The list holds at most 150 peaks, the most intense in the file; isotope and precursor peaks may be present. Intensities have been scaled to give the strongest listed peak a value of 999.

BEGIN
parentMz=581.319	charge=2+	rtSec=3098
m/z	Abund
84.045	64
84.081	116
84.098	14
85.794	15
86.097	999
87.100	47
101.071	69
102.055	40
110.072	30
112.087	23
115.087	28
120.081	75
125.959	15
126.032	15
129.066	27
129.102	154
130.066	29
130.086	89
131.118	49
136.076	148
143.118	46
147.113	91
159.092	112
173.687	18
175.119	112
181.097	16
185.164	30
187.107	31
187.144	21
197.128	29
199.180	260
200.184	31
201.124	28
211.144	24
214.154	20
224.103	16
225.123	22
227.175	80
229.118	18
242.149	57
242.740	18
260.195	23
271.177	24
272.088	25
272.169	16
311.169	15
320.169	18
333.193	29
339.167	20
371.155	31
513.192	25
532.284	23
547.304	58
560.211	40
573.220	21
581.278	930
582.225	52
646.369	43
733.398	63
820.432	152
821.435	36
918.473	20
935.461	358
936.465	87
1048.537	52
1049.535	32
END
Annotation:
  175.119 y1+ +R
  547.304 y4+ +QMI
  646.369 y5+ +V
  733.398 y6+ +S
  820.432 y7+ +S
  935.461 y8+ +D
  1048.537 y9+ +L
  227.175 b2+ +LL
  271.177 y2-NH3+
  199.180 a2+
  187.107 int(SV)
  201.124 int(LD-CO)
  229.118 int(LD)
  84.045 Imm-Q-NH3
  86.097 Imm-L/I
  101.071 Imm-Q
  112.087 Imm-R-NH3
  87.100 Imm-L/I M+1
  200.184 a2+ M+1
  821.435 y7+ M+1
  936.465 y8+ M+1
  1049.535 y9+ M+1
Rank 1: LLDSSVQMIR - 99%
Modifications: none
Monoisotopic mass: 1160.6223 Da
Cleavages seen: 7 of 9
Observed mass: 1160.623 Da
Order not shown by the fragments: Q7-I9

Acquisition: Peptides were generated by digestion with trypsin. For these measurements the instrument was Q Exactive and fragmentation was done by HCD.